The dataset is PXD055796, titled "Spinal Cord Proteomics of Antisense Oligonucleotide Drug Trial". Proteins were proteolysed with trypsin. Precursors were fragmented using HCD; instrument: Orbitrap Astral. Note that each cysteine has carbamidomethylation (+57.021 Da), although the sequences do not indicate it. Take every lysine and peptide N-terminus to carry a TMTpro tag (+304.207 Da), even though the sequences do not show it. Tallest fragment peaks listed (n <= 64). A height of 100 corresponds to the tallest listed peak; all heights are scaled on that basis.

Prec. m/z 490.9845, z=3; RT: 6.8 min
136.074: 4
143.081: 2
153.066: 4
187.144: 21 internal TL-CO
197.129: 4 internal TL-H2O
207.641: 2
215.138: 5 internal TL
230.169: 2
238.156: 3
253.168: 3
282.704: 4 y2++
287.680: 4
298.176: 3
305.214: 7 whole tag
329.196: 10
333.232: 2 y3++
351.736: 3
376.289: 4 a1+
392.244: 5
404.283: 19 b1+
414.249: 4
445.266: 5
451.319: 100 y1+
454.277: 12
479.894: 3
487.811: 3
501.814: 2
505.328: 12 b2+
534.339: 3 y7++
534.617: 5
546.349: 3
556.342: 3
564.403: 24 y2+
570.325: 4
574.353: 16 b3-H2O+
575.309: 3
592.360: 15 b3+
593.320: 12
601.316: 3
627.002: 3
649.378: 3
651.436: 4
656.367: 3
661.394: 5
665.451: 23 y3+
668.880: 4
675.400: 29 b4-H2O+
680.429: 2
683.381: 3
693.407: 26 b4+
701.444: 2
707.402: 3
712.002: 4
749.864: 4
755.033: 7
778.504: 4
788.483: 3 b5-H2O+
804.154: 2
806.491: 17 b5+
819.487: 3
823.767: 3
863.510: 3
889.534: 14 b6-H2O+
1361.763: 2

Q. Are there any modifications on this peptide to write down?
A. No modifications to list.

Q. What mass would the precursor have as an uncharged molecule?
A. Applying (m/z − 1.00728) × 3 yields 1469.932 Da.

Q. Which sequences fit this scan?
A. VTSTLTIK
Confidence: 99%

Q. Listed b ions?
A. b1, b2, b3, b4 and b5.

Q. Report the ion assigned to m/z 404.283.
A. Assignment for m/z 404.283: b1+, i.e. the first residue (V), charge 1+.